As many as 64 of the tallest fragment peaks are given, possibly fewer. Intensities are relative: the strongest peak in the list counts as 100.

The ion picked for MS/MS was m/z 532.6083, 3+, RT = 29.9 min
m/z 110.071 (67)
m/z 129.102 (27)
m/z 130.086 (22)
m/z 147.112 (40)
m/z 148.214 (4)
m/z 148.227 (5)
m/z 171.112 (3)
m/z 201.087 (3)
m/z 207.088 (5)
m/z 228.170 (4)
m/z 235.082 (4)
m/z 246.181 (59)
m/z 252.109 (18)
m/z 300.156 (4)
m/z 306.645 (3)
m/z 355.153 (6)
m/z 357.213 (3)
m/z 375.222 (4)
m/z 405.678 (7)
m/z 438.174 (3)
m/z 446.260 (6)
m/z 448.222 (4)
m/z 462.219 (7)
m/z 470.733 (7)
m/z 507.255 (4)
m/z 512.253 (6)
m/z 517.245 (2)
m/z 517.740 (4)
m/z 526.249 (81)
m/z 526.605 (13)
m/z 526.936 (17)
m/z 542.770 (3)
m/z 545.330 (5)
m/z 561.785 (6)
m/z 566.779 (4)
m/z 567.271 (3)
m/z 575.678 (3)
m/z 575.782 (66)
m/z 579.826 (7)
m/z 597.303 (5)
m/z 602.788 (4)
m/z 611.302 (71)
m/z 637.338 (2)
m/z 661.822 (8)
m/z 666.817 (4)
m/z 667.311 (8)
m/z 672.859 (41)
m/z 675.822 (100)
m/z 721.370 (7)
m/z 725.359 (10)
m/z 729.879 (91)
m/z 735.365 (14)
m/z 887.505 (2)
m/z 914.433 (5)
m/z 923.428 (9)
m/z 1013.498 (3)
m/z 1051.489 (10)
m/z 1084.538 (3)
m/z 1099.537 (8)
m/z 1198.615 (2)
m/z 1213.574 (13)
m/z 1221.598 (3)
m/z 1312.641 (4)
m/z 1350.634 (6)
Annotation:
147.112	y1 +K
246.181	y2 +V
375.222	y3 +E
446.260	y4 +A
545.330	y5 +V
579.826	y10²⁺
637.338	y11²⁺ +D
672.859	y12²⁺ +A
729.879	y13²⁺ +N
252.109	b2 +HN
438.174	b4 +AD
355.153	b6²⁺ +RD
405.678	b7²⁺ +T
923.428	b8 +L
462.219	b8²⁺
1051.489	b9 +Q
526.249	b9²⁺
575.782	b10²⁺ +V
1221.598	b11 +A
611.302	b11²⁺
1350.634	b12 +E
675.822	b12²⁺
725.359	b13²⁺ +V
129.102	y1-H2O
130.086	y1-NH3
228.170	y2-H2O
357.213	y3-H2O
721.370	y13-NH3²⁺
235.082	b2-NH3
517.245	b9-H2O²⁺
517.740	b9-NH3²⁺
566.779	b10-H2O²⁺
567.271	b10-NH3²⁺
602.788	b11-NH3²⁺
666.817	b12-H2O²⁺
667.311	b12-NH3²⁺
526.605	precursor-H2O³⁺
526.936	precursor-NH3³⁺
171.112	int VA
201.087	int AE
300.156	int VAE
110.071	imm(H)
Putative peptide: HNADRDTLQVAEVK (confident)
PTMs: none; Calculated mass: 1594.8063 Da; Explained intensity: 88%; Neutral mass: 1594.803 Da

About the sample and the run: The study covers Yarrowia lipolytica and Rhodotorula toruloides. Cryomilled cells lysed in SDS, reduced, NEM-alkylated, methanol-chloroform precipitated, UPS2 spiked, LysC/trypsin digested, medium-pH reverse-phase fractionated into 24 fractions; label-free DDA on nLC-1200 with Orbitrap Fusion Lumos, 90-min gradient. For digestion, trypsin was used. The method of fragmentation was HCD.